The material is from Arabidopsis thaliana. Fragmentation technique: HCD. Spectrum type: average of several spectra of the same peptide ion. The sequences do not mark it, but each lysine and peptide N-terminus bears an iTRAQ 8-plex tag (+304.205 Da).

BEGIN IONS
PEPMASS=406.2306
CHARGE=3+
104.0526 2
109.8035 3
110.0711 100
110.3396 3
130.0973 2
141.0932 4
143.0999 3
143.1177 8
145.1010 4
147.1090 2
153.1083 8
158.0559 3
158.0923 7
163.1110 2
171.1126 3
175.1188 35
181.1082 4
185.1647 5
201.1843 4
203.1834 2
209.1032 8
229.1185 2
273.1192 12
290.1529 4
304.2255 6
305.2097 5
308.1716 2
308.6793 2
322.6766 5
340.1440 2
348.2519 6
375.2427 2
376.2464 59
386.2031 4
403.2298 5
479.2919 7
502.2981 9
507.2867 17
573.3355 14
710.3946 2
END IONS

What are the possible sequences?
AMHAVIDR
Probability: 0.99
Competing matches: none

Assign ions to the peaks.
immonium M 104.0526, immonium H 110.0711, internal AV-CO 143.1177, y1-NH3 158.0923, internal AV 171.1126, y1 175.1188, internal HA-CO 181.1082, internal HA 209.1032, internal ID 229.1185, y2-NH3 273.1192, whole tag 305.2097, internal HAV 308.1716, b3++ 322.6766, internal MHA 340.1440, a1 348.2519, b1 376.2464, y3-NH3 386.2031, y3 403.2298, a2 479.2919, y4 502.2981, b2 507.2867, y5 573.3355, y6 710.3946

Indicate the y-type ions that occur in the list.
y1, y3, y4, y5 and y6.

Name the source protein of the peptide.
Ribulose bisphosphate carboxylase large chain (rbcL, O03042), residues 296 to 303.

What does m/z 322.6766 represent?
m/z 322.6766 = b3++; the first 3 residues (AMH), charge 2+.

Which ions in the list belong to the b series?
b1, b2 and b3.